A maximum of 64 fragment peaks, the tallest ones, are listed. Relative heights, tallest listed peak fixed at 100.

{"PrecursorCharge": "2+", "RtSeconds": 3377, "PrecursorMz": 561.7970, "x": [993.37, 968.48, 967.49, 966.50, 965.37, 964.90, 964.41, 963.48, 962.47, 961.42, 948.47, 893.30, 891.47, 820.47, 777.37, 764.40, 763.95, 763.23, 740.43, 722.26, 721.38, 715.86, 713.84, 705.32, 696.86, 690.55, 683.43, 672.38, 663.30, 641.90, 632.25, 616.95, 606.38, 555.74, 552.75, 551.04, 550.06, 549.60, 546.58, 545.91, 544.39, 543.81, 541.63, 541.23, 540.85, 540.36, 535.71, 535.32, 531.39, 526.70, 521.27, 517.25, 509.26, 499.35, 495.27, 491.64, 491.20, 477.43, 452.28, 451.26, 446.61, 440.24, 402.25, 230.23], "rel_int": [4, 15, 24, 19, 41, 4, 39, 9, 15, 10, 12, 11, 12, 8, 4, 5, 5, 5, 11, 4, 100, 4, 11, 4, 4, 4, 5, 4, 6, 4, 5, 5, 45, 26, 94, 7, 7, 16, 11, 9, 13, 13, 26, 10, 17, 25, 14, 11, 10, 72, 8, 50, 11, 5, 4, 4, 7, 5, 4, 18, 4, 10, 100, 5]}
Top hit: [+304.2071]-WDDVAGR
Certainty: secure, 99%
Also possible: none close
Mods: a TMTpro tag on the N-terminus
Theoretical neutral mass: 1121.5790 Da
Mass error: +0.4 ppm
Protein match: Ferredoxin (KY5_7221, A0A291QKK6)
Organism: Streptomyces formicae
Observed mass: 1121.579 Da
Residues whose order the peaks leave open: none
Peak annotations: y4 402.25; b1 491.20; y5-18 499.35; y5 517.25; precursor-18^2+ 552.75; b2 606.38; y6 632.25; b3 721.38; b3 M+1 722.26; b4 820.47; b5 891.47; b6 948.47

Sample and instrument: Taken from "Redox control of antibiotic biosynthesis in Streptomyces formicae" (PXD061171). In terms of species, the sample is from Streptomyces formicae. Sample conditions: material: whole-cell biomass; medium: SFM agar; time: 5 days growth. Peptides were produced with trypsin as the protease. Instrument used: Orbitrap Eclipse. Fragmentation used: CID. Fragment m/z values are accurate only to about 0.5.